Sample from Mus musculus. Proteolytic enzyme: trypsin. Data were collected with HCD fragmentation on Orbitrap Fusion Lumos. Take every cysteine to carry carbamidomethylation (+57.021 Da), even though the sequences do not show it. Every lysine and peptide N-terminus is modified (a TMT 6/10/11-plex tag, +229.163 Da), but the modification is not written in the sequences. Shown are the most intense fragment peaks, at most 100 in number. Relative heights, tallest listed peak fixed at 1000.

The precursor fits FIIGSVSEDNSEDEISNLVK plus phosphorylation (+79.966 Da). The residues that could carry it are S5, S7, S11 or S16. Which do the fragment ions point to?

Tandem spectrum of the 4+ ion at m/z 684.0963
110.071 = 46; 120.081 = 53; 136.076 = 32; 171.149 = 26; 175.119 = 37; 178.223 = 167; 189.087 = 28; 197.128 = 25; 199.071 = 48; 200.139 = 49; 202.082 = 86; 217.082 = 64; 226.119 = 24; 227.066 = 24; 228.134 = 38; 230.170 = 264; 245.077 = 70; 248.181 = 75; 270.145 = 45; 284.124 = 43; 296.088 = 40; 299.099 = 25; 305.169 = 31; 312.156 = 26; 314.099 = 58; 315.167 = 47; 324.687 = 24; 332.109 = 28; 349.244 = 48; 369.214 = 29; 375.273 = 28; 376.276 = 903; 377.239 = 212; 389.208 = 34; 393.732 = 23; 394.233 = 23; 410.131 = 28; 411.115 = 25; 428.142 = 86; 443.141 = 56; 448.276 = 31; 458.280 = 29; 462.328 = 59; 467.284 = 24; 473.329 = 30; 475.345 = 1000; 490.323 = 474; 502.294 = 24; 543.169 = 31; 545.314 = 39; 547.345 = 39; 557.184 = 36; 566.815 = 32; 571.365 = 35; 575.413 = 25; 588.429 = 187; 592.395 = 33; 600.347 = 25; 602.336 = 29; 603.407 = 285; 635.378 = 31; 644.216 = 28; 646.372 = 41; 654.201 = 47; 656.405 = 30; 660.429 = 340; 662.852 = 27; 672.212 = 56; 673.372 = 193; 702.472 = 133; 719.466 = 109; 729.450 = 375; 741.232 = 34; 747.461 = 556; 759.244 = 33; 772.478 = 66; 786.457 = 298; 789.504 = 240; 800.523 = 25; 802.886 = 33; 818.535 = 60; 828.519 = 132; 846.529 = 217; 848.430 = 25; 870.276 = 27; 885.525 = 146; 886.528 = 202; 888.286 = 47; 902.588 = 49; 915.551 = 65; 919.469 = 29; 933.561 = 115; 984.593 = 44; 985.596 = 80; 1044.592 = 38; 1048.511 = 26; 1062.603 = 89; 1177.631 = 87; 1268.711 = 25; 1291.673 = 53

When tested against b7 at 933.561, b8 at 1062.603 and b9 at 1177.631, the placement at S11 holds and the placement at S7 does not. It is S11, and not S16, that fits y5 at 789.504 and y6 at 902.588. Ion(s) b5 at 747.461, b6 at 846.529 and b7 at 933.561: match for S11, no match for S5. Answer: S11 (FIIGSVSEDNS(ph)EDEISNLVK).

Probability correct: 0.99
Identified fragments: 376.276 is y1, 475.345 is y2, 588.429 is y3, 702.472 is y4, 789.504 is y5, 902.588 is y6, 377.239 is b1, 490.323 is b2, 603.407 is b3, 660.429 is b4, 747.461 is b5, 846.529 is b6, 933.561 is b7, 1062.603 is b8, 1177.631 is b9, 1291.673 is b10, 772.478 is y5-NH3, 729.450 is b5-H2O, 828.519 is b6-H2O, 915.551 is b7-H2O, 1044.592 is b8-H2O, 349.244 is a1, 462.328 is a2, 575.413 is a3, 719.466 is a5, 818.535 is a6, 189.087 is int SE-CO, 199.071 is int SE-H2O, 200.139 is int NL-CO, 202.082 is int SN, 217.082 is int SE, 227.066 is int ED-H2O, 228.134 is int NL, 245.077 is int ED, 314.099 is int SED-H2O, 315.167 is int ISN, 332.109 is int SED, 120.081 is immonium F, 230.170 is intact tag